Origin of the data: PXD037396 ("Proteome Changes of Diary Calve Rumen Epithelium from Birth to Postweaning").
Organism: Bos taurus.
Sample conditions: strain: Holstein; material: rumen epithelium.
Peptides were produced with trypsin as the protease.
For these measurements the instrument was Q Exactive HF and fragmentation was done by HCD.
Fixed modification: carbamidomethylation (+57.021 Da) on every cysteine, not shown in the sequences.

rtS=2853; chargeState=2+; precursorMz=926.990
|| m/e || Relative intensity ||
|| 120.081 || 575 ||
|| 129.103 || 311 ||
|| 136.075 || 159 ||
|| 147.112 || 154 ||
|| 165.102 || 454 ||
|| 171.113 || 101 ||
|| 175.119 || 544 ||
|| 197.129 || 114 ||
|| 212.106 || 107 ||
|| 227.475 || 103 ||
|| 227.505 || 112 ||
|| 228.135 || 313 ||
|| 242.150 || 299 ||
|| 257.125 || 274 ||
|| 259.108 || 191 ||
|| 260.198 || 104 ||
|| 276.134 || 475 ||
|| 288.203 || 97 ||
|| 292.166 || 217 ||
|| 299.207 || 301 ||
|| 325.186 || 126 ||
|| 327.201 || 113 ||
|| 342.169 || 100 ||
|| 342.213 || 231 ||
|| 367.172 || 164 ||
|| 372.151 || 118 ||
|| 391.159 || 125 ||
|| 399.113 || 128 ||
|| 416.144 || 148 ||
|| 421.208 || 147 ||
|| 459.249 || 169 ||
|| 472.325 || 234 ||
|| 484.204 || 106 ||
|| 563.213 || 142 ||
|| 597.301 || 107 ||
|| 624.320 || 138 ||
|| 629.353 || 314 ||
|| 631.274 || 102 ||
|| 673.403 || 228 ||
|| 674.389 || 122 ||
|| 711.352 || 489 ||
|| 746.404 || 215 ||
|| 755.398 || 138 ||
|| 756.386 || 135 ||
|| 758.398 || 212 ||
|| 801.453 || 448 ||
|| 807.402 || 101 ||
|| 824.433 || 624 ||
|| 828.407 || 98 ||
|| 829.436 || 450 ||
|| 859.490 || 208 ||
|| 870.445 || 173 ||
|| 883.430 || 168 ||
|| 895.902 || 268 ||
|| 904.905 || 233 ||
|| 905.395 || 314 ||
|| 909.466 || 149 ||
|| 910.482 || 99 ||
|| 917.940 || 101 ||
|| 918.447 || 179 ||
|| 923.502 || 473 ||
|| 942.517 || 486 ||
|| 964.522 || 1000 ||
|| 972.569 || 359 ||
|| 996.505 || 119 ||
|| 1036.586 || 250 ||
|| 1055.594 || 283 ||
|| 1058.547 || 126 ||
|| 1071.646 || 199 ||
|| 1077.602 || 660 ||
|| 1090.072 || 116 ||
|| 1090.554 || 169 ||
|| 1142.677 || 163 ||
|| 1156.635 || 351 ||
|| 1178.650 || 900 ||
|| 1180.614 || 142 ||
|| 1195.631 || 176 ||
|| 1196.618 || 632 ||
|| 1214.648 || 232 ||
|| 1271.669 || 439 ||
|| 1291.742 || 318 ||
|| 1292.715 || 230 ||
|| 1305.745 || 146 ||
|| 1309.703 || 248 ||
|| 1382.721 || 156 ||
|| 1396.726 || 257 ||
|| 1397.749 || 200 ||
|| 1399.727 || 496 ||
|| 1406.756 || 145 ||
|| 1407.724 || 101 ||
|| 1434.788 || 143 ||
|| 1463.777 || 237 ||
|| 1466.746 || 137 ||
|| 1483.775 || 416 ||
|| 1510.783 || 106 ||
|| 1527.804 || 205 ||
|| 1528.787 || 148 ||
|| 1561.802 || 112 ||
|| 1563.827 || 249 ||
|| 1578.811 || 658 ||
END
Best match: AGAGLSSLCLVLSTRPHN (99%)
Modifications: only the fixed ones | Theoretical neutral mass: 1851.9625 Da | Intensity explained: 17% | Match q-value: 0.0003 | Protein: Putative hydrolase DDAH2 (DDAH2, Q3SX44) | Location: 268-285 | Organism: Bos taurus | Residues whose order the peaks leave open: A1-G4, T14-R15, P16-N18
Peak labels:
257.125: b4
367.172: y3
624.320: y5
711.352: y6
807.402: y7-NH3
824.433: y7
923.502: y8
1036.586: y9
1196.618: y10
1309.703: y11
1396.726: y12
1466.746: y13-NH3
1483.775: y13
Probably mixed in: FQDGDLTLYQSNAILR, charge 2, m/z 927.47; its peaks: y1 175.119, b2 276.134, y2 288.203, b3 391.159, y4 472.325, y7 801.453, y8 964.522, y9 1077.602, y10 1178.650, y11 1291.742, y12 1406.756, y13 1463.777, y14 1578.811